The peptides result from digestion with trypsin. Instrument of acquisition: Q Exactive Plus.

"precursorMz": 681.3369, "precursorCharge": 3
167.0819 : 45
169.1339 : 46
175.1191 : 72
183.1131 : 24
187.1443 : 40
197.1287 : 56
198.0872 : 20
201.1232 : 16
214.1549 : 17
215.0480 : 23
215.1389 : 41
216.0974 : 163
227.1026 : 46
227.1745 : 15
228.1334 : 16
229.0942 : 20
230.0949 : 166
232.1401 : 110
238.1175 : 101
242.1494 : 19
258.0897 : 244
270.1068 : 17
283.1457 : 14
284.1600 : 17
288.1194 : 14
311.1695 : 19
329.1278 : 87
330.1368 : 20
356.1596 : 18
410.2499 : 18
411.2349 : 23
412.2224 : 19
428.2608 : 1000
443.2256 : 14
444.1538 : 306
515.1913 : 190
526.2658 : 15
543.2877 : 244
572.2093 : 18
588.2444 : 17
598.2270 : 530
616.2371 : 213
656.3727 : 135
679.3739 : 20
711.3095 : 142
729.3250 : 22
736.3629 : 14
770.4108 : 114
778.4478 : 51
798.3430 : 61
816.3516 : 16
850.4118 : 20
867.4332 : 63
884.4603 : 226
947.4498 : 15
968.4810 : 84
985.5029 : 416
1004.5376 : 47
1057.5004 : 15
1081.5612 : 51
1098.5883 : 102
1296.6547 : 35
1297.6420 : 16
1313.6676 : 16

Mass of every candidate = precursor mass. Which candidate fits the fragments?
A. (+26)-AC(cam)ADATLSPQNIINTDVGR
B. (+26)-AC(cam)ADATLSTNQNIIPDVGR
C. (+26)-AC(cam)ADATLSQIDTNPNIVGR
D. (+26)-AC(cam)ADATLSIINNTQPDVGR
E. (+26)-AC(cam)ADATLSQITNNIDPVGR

E

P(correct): 0.90
Annotated peaks: 169.1339 = int PV-CO | 175.1191 = y1 | 183.1131 = int LS-H2O | 187.1443 = int TL-CO | 197.1287 = int PV | 198.0872 = int SQ-H2O | 201.1232 = int LS | 214.1549 = int QI-CO | 215.1389 = int TL | 216.0974 = int SQ | 228.1334 = int NI | 229.0942 = int NN | 230.0949 = a2 | 232.1401 = y2 | 242.1494 = int QI | 258.0897 = b2 | 270.1068 = int DAT-H2O | 288.1194 = int DAT | 329.1278 = b3 | 410.2499 = y4-H2O | 411.2349 = y4-NH3 | 428.2608 = y4 | 443.2256 = int ITNN | 444.1538 = b4 | 515.1913 = b5 | 526.2658 = y5-NH3 | 543.2877 = y5 | 588.2444 = a6 | 598.2270 = b6-H2O | 616.2371 = b6 | 656.3727 = y6 | 711.3095 = b7-H2O | 729.3250 = b7 | 770.4108 = y7 | 798.3430 = b8-H2O | 816.3516 = b8 | 867.4332 = y8-NH3 | 884.4603 = y8 | 968.4810 = y9-NH3 | 985.5029 = y9 | 1057.5004 = b10 | 1081.5612 = y10-NH3 | 1098.5883 = y10 | 1296.6547 = y12-NH3 | 1313.6676 = y12